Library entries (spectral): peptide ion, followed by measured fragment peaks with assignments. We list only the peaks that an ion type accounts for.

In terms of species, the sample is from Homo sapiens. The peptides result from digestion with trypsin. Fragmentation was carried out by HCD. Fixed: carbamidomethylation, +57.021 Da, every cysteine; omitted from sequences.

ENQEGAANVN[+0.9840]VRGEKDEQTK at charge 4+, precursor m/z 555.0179
129.103 | 61 = y1-H2O
130.087 | 4 = y1-NH3
147.114 | 9 = y1
226.084 | 100 = b2-H2O
230.151 | 9 = y2-H2O
240.099 | 19 = int. EGA-H2O
244.094 | 5 = b2
248.162 | 24 = y2
258.110 | 22 = int. EGA
354.142 | 55 = b3-H2O
355.126 | 11 = b3-NH3
371.204 | 10 = int. N[+0.9840]VR
397.213 | 11 = y10 3+
505.266 | 39 = y4
595.315 | 87 = y10 2+
620.293 | 23 = y5
644.312 | 8 = y11-NH3 2+
652.829 | 46 = y11 2+
702.369 | 22 = y12 2+
759.391 | 10 = y13 2+
794.905 | 9 = y14 2+
Est. probability: 99%

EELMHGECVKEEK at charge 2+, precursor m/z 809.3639
129.102 | 46 = y1-H2O
130.086 | 10 = y1-NH3
147.112 | 44 = y1
231.097 | 6 = a2
241.083 | 11 = b2-H2O
258.144 | 55 = y2-H2O
259.092 | 52 = b2
269.105 | 7 = int. MH
276.154 | 60 = y2
347.100 | 5 = int. GEC
354.165 | 20 = b3-H2O
372.175 | 47 = b3
387.187 | 28 = y3-H2O
405.196 | 25 = y3
533.293 | 25 = y4
558.261 | 43 = y9 2+
612.279 | 24 = a5
623.781 | 35 = y10 2+
632.357 | 8 = y5
640.272 | 9 = b5
662.786 | 20 = b11-H2O 2+
680.321 | 23 = y11 2+
727.797 | 11 = b12-NH3 2+
736.312 | 24 = b12 2+
744.842 | 8 = y12 2+
800.359 | 79 = p-H2O 2+
800.860 | 100 = p-H2O 2+ isotope
826.334 | 8 = b7
978.452 | 63 = y8
1115.510 | 55 = y9
1213.521 | 8 = b10
1246.560 | 11 = y10
Est. probability: 99%

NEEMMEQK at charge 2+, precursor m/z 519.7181
129.103 | 16 = y1-H2O
130.087 | 8 = y1-NH3
147.113 | 18 = y1
216.098 | 69 = a2
226.082 | 32 = b2-H2O
227.066 | 13 = b2-NH3
233.096 | 3 = int. EM-CO
235.093 | 3 = int. MM-CO
241.081 | 4 = int. EE-H2O
244.093 | 58 = b2
257.161 | 17 = y2-H2O
258.109 | 5 = int. EQ
258.145 | 30 = y2-NH3
259.092 | 4 = int. EE
261.091 | 16 = int. EM
263.089 | 4 = int. MM
275.172 | 35 = y2
333.652 | 5 = y5 2+
355.123 | 3 = b3-H2O
356.109 | 11 = b3-NH3
373.136 | 27 = b3
374.120 | 8 = int. EMM-H2O
386.204 | 37 = y3-H2O
389.148 | 7 = int. MEQ
392.131 | 7 = int. EMM
404.214 | 23 = y3
487.150 | 2 = b4-NH3
504.175 | 6 = b4
511.204 | 3 = p-NH3 2+
517.244 | 3 = y4-H2O
535.256 | 56 = y4
649.272 | 4 = y5-NH3
666.296 | 84 = y5
777.327 | 29 = y6-H2O
795.338 | 100 = y6
906.365 | 6 = y7-H2O
924.380 | 12 = y7
Est. probability: 99%